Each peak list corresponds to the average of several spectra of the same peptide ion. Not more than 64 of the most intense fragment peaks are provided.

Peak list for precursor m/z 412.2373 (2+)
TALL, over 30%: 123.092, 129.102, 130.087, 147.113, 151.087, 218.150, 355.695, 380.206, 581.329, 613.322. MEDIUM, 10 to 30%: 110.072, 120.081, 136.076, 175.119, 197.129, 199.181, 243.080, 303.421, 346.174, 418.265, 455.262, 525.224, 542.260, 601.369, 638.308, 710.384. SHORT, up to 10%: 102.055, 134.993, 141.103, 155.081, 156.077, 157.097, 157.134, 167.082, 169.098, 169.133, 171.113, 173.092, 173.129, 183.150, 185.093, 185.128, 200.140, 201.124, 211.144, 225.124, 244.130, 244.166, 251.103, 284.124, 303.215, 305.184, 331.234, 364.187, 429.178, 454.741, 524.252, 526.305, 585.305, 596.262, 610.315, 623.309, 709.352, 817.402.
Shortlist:
1) LPSAPNPK	0.99
Mods: none
Explained intensity: 25%
Cleavages seen: 5 of 7
Order taken from the database: S3-A4, P5-N6
Peak assignments: 129.10 [y1-H2O+], 130.09 [y1-NH3+], 147.11 [y1+], 183.15 [a2+], 211.14 [b2+], 244.17 [y2+], 355.70 [y7++], 455.26 [y4+], 710.38 [y7+]

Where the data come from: The biological source of the sample is Escherichia coli. Fragmentation = HCD.